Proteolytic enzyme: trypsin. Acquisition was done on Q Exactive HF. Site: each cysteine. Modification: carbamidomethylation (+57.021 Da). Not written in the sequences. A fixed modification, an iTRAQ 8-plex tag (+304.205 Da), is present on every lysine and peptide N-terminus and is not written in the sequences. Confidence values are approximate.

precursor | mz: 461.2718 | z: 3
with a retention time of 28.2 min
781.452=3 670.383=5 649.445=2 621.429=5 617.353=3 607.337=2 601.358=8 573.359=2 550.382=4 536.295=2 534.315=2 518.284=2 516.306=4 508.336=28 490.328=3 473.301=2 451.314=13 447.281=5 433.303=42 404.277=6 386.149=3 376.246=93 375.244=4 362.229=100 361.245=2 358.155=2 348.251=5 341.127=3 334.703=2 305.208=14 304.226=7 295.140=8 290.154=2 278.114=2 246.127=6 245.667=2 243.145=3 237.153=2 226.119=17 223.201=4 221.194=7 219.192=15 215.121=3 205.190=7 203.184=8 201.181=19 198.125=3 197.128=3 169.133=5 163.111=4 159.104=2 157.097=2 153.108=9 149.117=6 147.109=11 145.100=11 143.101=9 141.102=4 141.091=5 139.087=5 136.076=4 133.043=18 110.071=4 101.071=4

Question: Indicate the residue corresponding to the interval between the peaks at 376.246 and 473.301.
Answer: The gap equals 97.055 and corresponds to proline (P), which has a residue mass of 97.053.

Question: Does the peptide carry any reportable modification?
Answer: Nope.

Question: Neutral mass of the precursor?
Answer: 1380.794 Da; that is (m/z − 1.00728) times 3.

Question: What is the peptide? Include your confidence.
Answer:
1. APQCLGK (near certain)

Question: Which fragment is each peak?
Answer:
451.314	y1
508.336	y2
621.429	y3
781.452	y4
376.246	b1
473.301	b2
601.358	b3
433.303	y1-H2O
490.328	y2-H2O
348.251	a1
573.359	a3
386.149	int PQC
101.071	immonium Q
133.043	immonium C(cam)
305.208	tag ion

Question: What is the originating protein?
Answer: Heterogeneous nuclear ribonucleoprotein U (HNRNPU, A0A452DR33), residues 540 to 546; the same sequence is also encoded elsewhere (other genes: 1).